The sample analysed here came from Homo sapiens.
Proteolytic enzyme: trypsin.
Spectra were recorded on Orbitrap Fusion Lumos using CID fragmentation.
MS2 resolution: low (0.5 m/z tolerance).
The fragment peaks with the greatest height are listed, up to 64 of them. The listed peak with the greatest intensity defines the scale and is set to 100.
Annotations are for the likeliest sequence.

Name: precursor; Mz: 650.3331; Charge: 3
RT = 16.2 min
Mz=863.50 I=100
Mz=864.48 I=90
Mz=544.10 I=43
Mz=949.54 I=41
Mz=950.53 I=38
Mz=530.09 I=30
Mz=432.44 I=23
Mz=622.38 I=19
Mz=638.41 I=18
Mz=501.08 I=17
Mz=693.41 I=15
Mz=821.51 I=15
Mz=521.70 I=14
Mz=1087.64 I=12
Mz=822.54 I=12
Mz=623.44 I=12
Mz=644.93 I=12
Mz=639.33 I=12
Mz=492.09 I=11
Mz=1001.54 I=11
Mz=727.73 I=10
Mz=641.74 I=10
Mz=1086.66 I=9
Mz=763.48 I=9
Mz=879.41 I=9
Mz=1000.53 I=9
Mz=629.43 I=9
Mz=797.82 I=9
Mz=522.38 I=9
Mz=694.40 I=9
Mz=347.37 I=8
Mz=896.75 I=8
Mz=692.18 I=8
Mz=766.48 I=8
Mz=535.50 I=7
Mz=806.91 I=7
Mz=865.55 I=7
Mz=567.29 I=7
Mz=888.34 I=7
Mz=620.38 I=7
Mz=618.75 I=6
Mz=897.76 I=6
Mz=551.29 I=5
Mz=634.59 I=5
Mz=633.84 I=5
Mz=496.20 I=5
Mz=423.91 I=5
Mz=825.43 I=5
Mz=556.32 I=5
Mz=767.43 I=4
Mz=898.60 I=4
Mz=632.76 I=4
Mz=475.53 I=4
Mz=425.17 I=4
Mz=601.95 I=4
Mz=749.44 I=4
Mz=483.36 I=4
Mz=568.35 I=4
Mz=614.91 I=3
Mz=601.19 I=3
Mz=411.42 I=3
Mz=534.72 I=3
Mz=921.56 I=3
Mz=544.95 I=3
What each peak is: 425.17 = y(3) | 567.29 = y(5) | 638.41 = y(6) | 766.48 = y(7) | 863.50 = y(8) | 432.44 = y(8)(2+) | 1000.53 = y(9) | 501.08 = y(9)(2+) | 521.70 = y(14)(3+) | 551.29 = b(3) | 622.38 = b(4) | 693.41 = b(5) | 347.37 = b(5)(2+) | 821.51 = b(6) | 949.54 = b(7) | 1086.66 = b(8) | 544.10 = b(8)(2+) | 727.73 = b(12)(2+) | 749.44 = y(7)-NH3 | 921.56 = a(7) | 767.43 = y(7) isotope
Peptide: (+229.16)-ASYAAQQHPQAAASYR
ID confidence: 99%
PTMs: a TMT 6/10/11-plex tag on the N-terminus
Molecular formula: C82[13C]4H130N25[15N]O26
Error: +1.1 ppm
Intensity explained: 46%
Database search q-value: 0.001
From protein: RNA-binding protein 14 (RBM14, Q96PK6)
Protein positions: 526-541
Measured neutral mass: 1947.977 Da
Cleavage: one end was not made by the enzyme
Order not fixed by the main ion series: A1-S2, S14-R16